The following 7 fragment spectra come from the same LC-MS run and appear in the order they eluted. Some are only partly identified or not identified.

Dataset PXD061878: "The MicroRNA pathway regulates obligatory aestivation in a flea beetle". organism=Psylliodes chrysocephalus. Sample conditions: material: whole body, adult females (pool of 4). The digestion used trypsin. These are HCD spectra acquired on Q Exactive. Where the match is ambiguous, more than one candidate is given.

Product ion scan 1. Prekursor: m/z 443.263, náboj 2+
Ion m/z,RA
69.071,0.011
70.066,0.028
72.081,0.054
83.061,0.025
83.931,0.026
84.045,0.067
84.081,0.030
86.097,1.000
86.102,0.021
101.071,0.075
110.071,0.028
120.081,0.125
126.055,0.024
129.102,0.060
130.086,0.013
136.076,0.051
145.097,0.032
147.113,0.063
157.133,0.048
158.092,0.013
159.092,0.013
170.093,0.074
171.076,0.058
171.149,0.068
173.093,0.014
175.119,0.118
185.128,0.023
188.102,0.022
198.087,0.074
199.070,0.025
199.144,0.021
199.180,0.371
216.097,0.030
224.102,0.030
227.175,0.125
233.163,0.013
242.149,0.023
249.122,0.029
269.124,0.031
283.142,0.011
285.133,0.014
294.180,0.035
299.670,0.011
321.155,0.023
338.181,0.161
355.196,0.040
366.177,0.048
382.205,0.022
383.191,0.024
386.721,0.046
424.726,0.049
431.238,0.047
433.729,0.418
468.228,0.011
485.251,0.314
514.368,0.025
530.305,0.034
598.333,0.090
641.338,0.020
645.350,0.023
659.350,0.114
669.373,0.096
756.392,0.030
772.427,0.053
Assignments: [(175.119, "y1 +R"), (431.238, "y4 +AQG"), (530.305, "y5 +V"), (659.350, "y6 +E"), (772.427, "y7 +L"), (386.721, "y7++"), (227.175, "b2 +LL"), (158.092, "y1-NH3"), (641.338, "y6-H2O"), (199.180, "a2"), (72.081, "imm V"), (84.045, "imm E-H2O"), (86.097, "imm L/I"), (101.071, "imm Q")]
Best match: LLEVAQGR, weak; else LLIEQNR, very weak
More than one peptide fits the precursor and some of the fragments.
Neutral mass: 884.511 Da

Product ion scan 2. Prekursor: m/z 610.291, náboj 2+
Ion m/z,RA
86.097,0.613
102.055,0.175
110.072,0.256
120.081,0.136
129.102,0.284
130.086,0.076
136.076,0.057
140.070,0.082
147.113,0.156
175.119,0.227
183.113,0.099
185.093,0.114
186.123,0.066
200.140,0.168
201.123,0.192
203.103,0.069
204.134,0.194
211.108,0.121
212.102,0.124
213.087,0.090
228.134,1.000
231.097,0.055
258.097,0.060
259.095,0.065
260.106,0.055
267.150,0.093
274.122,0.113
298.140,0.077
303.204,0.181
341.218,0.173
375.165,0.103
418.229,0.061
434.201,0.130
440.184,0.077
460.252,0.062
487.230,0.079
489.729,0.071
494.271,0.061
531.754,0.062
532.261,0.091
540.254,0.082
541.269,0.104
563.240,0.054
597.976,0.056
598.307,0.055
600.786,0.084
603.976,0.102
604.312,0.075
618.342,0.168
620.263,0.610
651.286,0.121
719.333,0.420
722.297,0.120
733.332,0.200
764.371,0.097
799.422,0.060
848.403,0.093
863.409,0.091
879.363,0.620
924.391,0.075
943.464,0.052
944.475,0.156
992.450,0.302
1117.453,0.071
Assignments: [(175.119, "y1 +R"), (863.409, "y7"), (487.230, "y8-H2O++"), (211.108, "b2-H2O"), (201.123, "a2"), (86.097, "imm L/I")]
Best match: DIQTQIDAC(cam)R, very weak; else TEPQTC(cam)GGTLR, very weak
More than one peptide fits the precursor and some of the fragments.
Neutral mass: 1218.567 Da

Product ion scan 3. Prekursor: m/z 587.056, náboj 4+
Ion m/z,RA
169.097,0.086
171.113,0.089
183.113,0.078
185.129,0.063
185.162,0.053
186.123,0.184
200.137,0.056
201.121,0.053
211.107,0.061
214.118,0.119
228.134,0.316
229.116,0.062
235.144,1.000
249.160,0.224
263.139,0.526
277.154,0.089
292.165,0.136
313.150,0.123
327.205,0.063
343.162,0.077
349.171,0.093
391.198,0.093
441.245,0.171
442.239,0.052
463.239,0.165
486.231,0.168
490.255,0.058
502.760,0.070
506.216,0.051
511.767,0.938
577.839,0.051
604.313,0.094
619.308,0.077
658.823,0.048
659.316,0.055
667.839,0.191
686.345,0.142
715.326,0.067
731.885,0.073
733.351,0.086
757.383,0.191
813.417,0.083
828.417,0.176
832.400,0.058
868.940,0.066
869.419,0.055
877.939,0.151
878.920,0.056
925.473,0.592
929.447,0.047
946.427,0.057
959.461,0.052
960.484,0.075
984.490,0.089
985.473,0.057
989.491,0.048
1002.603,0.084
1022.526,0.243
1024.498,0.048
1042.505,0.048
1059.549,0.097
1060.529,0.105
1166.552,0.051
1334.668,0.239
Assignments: no assignments
Best match: no confident match
Neutral mass: 2344.195 Da
A peptide near this m/z would explain some peaks: VYLNVEYKPAGSPPAASLHSDK/4 at m/z 586.56, with b2 263.139, y3 349.171, y4 486.231, y6 686.345, y7 757.383, y8 828.417, y9 925.473, y10 1022.526, y14 1334.668

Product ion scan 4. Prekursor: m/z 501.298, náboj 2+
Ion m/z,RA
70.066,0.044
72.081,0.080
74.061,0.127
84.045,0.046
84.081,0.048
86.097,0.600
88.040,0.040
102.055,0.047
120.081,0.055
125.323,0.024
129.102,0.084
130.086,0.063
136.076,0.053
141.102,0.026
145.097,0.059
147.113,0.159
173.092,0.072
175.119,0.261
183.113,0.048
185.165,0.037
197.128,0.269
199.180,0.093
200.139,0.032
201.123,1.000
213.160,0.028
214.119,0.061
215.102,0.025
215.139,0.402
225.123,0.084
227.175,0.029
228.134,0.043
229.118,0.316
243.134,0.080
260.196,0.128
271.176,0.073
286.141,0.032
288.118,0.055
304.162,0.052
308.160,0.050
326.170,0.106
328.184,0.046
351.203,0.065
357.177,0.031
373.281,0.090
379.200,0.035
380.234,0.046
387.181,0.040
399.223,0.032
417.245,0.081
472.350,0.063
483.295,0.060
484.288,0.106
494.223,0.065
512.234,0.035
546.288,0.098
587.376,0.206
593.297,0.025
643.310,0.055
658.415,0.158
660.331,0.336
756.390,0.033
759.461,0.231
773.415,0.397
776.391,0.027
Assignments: [(147.113, "y1 +K"), (260.196, "y2 +L"), (373.281, "y3 +L"), (472.350, "y4 +V"), (587.376, "y5 +D"), (658.415, "y6 +A"), (759.461, "y7 +T"), (380.234, "y7++"), (243.134, "b2 +EL"), (129.102, "y1-H2O"), (130.086, "y1-NH3"), (225.123, "b2-H2O"), (326.170, "b3-H2O"), (512.234, "b5-H2O"), (102.055, "a1"), (215.139, "a2"), (286.141, "internal ADV"), (288.118, "internal TAD"), (328.184, "internal DVL"), (399.223, "internal ADVL"), (72.081, "imm V"), (74.061, "imm T"), (84.045, "imm E-H2O"), (84.081, "imm K-NH3"), (86.097, "imm L/I"), (88.040, "imm D")]
Best match: ELTADVLLK, very strong
Modified residues: none | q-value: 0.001 | Neutral mass: 1000.581 Da | Order not shown by the fragments: E1-L2

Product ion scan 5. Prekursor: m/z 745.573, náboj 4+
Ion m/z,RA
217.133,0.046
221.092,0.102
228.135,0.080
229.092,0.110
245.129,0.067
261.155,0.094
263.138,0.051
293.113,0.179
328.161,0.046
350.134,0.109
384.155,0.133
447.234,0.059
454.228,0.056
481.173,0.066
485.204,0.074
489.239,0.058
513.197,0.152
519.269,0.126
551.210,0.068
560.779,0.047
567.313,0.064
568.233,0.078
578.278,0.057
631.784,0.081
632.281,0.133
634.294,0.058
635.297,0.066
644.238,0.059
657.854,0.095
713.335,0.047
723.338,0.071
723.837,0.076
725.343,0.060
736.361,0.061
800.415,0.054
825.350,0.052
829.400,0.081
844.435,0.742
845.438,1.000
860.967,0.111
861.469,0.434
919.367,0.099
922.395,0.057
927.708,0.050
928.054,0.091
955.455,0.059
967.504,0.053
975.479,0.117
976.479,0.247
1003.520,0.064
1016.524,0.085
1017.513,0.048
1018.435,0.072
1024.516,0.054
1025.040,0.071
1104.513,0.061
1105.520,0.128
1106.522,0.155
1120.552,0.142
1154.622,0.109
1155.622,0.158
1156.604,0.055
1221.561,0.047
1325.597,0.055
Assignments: [(261.155, "y2 +NK"), (447.234, "y3 +W"), (578.278, "y4 +M"), (725.343, "y5 +F"), (927.708, "y21+++"), (829.400, "b7")]
Best match: VVYC(cam)HGLWNSNDQENDWHFMWNK, strong
Modified residues: carbamidomethylation on C4 | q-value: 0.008 | Neutral mass: 2978.263 Da | Order not shown by the fragments: Y3-L7, W8-H18, N22-K23
Probably mixed in: YGYEMPIDALC(cam)R/2 at m/z 744.33, with b2 221.092, b3 384.155, b4 513.197, y4 519.269, y5 634.294, b5 644.238, y7 844.435, y8 975.479, y9 1104.513

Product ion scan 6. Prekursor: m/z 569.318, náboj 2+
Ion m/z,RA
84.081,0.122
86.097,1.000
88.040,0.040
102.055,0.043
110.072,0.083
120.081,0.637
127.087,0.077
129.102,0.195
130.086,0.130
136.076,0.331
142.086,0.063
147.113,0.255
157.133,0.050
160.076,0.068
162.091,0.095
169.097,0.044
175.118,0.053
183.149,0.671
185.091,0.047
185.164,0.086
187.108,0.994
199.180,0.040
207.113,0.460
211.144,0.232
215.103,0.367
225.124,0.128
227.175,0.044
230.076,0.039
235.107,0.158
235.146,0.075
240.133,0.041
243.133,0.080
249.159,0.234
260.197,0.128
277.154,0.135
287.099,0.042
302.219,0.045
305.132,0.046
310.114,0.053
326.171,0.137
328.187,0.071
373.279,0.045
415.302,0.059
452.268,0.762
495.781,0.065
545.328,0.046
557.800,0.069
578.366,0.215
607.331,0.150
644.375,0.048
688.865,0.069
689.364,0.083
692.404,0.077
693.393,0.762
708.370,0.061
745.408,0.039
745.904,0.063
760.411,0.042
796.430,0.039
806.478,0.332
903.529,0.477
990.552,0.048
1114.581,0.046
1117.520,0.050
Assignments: no assignments
Best match: no peptide assigned
Neutral mass: 1136.621 Da

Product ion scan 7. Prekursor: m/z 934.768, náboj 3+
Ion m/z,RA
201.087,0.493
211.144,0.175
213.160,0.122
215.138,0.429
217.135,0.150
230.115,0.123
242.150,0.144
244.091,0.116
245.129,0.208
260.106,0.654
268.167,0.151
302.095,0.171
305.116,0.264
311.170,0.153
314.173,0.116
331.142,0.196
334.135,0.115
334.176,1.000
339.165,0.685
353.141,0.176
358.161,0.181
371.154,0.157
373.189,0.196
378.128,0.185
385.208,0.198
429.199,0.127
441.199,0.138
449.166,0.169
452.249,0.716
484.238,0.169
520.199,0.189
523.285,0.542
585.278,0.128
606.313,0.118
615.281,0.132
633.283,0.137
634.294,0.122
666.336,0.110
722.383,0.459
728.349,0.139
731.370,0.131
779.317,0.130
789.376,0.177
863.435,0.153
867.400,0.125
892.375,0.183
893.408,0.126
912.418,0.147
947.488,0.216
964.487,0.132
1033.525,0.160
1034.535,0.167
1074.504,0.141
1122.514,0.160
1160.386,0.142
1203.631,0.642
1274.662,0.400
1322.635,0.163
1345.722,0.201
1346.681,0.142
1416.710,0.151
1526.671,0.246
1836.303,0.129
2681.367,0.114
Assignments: no assignments
Best match: no reliable match
Neutral mass: 2801.282 Da